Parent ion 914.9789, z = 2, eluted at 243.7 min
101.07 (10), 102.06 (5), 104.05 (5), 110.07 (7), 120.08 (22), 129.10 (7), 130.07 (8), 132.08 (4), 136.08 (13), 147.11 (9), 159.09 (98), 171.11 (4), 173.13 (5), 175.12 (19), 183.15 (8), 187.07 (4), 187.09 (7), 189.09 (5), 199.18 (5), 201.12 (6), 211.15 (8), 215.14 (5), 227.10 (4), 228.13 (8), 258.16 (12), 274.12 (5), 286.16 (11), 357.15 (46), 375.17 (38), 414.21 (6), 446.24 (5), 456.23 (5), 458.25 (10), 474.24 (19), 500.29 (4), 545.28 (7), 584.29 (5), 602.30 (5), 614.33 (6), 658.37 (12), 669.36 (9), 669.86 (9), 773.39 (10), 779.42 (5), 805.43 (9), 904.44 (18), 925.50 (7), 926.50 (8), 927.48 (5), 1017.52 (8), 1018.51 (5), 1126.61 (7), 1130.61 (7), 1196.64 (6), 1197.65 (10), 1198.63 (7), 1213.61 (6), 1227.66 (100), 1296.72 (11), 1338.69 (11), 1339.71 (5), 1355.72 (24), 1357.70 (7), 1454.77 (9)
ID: TSWVQPLLMDLSPWR [99%]
Chemical formula: C85H129N21O22S
Theoretical neutral mass: 1827.9342 Da
Precursor error: +5.0 ppm
Share of listed intensity explained: 71%
Bond coverage: 12 of 14
Protein's organism: Homo sapiens
Neutral mass: 1827.943 Da
Assigned peaks: [(101.07, "Q immonium"), (104.05, "M immonium"), (159.09, "W immonium"), (173.13, "LS-CO internal"), (175.12, "y1"), (183.15, "PL-CO internal"), (189.09, "b2"), (201.12, "LS internal"), (211.15, "PL internal"), (228.13, "VQ internal"), (258.16, "WV-CO internal"), (274.12, "SW internal"), (286.16, "WV internal"), (357.15, "b3-H2O"), (375.17, "b3"), (446.24, "a4"), (456.23, "b4-H2O"), (458.25, "y3"), (474.24, "b4"), (545.28, "y4"), (584.29, "b5-H2O"), (602.30, "b5"), (614.33, "y10++"), (658.37, "y5"), (669.36, "y11-H2O++"), (669.86, "y11-NH3++"), (773.39, "y6"), (904.44, "y7"), (1017.52, "y8"), (1130.61, "y9"), (1227.66, "y10"), (1338.69, "y11-NH3"), (1355.72, "y11")]

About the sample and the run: Material from Homo sapiens was analysed. The proteins were cleaved with trypsin. Which fragmentation method? HCD.